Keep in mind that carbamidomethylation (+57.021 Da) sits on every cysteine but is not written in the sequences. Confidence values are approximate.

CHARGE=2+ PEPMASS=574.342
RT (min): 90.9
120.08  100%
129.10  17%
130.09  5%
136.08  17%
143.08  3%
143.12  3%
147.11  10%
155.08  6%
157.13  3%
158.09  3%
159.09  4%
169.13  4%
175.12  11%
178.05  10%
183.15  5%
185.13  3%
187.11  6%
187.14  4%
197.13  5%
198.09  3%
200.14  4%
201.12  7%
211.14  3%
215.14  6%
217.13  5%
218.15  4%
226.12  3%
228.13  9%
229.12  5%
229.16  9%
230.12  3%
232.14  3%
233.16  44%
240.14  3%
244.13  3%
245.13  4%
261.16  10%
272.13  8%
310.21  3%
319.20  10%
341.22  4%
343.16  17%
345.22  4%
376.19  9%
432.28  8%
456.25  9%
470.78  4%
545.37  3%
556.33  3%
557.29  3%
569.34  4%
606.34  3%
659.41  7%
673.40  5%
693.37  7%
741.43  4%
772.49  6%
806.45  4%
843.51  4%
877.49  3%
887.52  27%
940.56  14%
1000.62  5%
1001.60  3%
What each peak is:
- y1, 147.11
- y2, 218.15
- y3, 319.20
- y4, 432.28
- y5, 545.37
- y6, 659.41
- y7, 772.49
- y8, 887.52
- b2, 261.16
- b3, 376.19
- y1-H2O, 129.10
- y1-NH3, 130.09
- y2-H2O, 200.14
- y2-NH3, 201.12
- a2, 233.16
- internal LT-CO, 187.14
- internal LT-H2O, 197.13
- internal LT, 215.14
- internal LN, 228.13
- internal LD, 229.12
- internal LNI, 341.22
- internal DLN, 343.16
- internal LDLN, 456.25
- imm(F), 120.08
Peptide: FLDLNILTAK
Match confidence: 0.99
Modified residues: none
Theoretical neutral mass: 1146.6649 Da
Cleavages seen: 8 of 9
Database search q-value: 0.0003
Order taken from the database: F1-L2

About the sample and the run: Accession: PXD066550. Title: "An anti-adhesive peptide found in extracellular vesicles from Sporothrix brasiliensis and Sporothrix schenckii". Organism(s): Sporothrix sp. Digested with trypsin. For these measurements the instrument was Orbitrap Exploris 480 and fragmentation was done by HCD.